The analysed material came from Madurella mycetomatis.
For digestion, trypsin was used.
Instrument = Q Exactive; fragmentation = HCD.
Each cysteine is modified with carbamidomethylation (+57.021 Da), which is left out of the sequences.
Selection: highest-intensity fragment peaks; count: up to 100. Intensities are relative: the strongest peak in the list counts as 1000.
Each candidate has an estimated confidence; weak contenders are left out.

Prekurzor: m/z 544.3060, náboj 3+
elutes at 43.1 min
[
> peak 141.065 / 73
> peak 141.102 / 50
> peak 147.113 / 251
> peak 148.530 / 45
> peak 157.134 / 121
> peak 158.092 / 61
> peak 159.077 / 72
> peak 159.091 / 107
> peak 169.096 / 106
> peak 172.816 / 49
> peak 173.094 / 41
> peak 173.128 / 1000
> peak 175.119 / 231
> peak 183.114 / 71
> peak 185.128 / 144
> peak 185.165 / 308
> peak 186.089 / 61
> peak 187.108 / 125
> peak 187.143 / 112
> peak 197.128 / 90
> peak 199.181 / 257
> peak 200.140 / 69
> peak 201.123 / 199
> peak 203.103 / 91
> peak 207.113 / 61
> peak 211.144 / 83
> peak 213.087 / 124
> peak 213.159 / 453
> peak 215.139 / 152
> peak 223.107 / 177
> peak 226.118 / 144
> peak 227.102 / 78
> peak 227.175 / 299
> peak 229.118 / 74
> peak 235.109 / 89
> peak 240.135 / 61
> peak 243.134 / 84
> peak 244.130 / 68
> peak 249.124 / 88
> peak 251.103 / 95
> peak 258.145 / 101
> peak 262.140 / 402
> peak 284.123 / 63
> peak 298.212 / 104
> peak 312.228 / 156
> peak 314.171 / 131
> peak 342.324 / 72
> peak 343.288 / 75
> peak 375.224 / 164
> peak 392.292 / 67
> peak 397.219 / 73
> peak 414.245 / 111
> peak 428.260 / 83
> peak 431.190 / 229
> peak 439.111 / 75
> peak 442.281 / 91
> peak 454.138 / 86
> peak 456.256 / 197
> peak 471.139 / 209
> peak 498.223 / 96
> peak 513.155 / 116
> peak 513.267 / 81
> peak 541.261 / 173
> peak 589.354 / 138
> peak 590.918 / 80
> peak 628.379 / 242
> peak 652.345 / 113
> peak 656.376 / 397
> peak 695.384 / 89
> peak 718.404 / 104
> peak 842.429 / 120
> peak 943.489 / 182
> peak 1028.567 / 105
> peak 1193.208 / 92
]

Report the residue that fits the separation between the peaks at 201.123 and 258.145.
The two peaks differ by 57.022; this matches glycine (G), residue mass 57.021.

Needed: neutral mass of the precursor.
Evaluating 3 × (m/z − 1.00728) gives 1629.896 Da.

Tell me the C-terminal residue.
Lysine, symbol K.

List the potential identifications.
SIGRLEVGTETILDK
Match probability: 0.99

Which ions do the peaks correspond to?
147.113 y1+
173.128 a2+
183.114 b2-H2O+
201.123 b2+
240.135 b3-H2O+
244.130 y2-H2O+
258.145 b3+
262.140 y2+
375.224 y3+
397.219 b4-NH3+
414.245 b4+
456.256 int GRLE
513.267 b10-NH3++
589.354 y5+
628.379 a6+
656.376 b6+
718.404 y6+

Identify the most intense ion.
The signal at m/z 173.128 is annotated a2+: the first 2 residues (SI), charge 1+, minus CO.